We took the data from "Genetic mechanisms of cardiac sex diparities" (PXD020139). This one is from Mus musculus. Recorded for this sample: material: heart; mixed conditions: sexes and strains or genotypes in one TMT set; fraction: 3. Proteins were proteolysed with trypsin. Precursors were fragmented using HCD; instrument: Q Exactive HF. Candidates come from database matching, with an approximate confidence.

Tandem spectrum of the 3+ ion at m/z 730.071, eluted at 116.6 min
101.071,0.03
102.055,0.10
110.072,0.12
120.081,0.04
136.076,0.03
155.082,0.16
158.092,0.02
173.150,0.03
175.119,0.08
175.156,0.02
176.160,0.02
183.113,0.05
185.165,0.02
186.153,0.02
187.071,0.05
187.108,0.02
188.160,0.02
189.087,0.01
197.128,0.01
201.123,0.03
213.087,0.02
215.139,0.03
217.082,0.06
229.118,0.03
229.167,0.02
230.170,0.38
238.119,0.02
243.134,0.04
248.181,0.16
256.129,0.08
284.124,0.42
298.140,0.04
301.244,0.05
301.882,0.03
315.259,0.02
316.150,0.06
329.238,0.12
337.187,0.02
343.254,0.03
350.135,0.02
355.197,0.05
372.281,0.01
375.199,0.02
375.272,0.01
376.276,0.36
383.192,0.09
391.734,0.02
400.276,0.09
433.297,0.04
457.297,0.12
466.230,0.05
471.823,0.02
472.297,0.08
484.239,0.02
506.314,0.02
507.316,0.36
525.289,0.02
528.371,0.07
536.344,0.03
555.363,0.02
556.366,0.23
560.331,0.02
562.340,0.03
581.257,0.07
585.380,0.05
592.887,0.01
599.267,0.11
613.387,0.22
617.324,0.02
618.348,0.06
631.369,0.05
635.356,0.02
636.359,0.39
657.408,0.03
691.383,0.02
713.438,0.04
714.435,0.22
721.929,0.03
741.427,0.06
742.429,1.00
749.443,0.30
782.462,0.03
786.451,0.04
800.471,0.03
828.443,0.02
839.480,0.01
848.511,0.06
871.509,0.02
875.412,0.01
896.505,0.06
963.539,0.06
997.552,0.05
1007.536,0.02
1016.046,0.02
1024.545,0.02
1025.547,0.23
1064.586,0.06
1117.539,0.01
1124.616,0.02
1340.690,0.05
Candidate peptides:
#1 [+229.1629]-VAGVGEPGEVTDVIEMK[+229.1629] | 99%
Elemental formula: C90[13C]8H164N20[15N]2O31S; Calculated mass: 2187.1863 Da; From protein: Titin (Ttn, A2ASS6); Protein's organism: Mus musculus; Precursor neutral mass: 2187.191 Da; Order not fixed by the main ion series: none
Peak identities: {"imm E": 102.055, "int PG": 155.082, "int VT-H2O": 183.113, "int GE": 187.071, "int TD-CO": 189.087, "int VT": 201.123, "int IE-CO": 215.139, "int TD": 217.082, "int EV": 229.118, "tag ion": 230.170, "int IE": 243.134, "int GEP": 284.124, "int VTD-H2O": 298.140, "a(1)+": 301.244, "int VTD": 316.150, "b(1)+": 329.238, "a(2)+": 372.281, "y(1)+": 376.276, "int VGEP": 383.192, "b(2)+": 400.276, "b(3)+": 457.297, "int PGEVT": 484.239, "y(2)+": 507.316, "a(4)+": 528.371, "b(4)+": 556.366, "int PGEVTD": 599.267, "b(5)+": 613.387, "y(3)-H2O+": 618.348, "y(3)+": 636.359, "a(6)+": 714.435, "b(6)+": 742.429, "y(4)+": 749.443, "b(7)+": 839.480, "y(5)+": 848.511, "b(8)+": 896.505, "y(6)+": 963.539, "a(9)+": 997.552, "b(9)-H2O+": 1007.536, "b(9)+": 1025.547, "y(7)+": 1064.586, "b(10)+": 1124.616, "b(12)+": 1340.690}